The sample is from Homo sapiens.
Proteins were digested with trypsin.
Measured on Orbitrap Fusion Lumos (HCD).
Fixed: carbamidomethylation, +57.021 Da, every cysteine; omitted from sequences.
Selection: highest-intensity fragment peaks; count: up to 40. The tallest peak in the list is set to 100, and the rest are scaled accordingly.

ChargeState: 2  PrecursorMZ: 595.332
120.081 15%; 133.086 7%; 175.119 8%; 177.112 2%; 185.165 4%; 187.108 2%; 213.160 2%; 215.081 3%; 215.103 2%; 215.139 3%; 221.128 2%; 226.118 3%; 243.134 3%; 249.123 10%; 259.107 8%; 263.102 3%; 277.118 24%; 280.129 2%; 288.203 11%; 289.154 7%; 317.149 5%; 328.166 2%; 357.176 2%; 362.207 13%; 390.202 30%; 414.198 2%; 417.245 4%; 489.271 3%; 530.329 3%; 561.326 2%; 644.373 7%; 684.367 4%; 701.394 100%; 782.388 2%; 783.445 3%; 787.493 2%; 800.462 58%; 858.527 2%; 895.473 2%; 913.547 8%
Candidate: [+27.9949]-TFLVGNLEIR (prob. 0.80); alternatively T[+27.9949]FLVGNLEIR (prob. 0.05)
Protein match: Cartilage intermediate layer protein 1 (CILP, O75339)
Fragment ions under the best match: 701.394 (y6) | 800.462 (y7) | 390.202 (b3) | 277.118 (b2) | 120.081 (imm(F)) | 362.207 (a3) | 288.203 (y2) | 249.123 (a2) | 913.547 (y8) | 259.107 (b2-H2O) | 175.119 (y1) | 644.373 (y5) | 417.245 (y3) | 684.367 (y6-NH3) | 185.165 (int. LV-CO) | 215.139 (int. LE-CO) | 530.329 (y4) | 489.271 (b4) | 243.134 (int. LE) | 414.198 (int. GNLE) | 357.176 (int. NLE) | 213.160 (int. LV)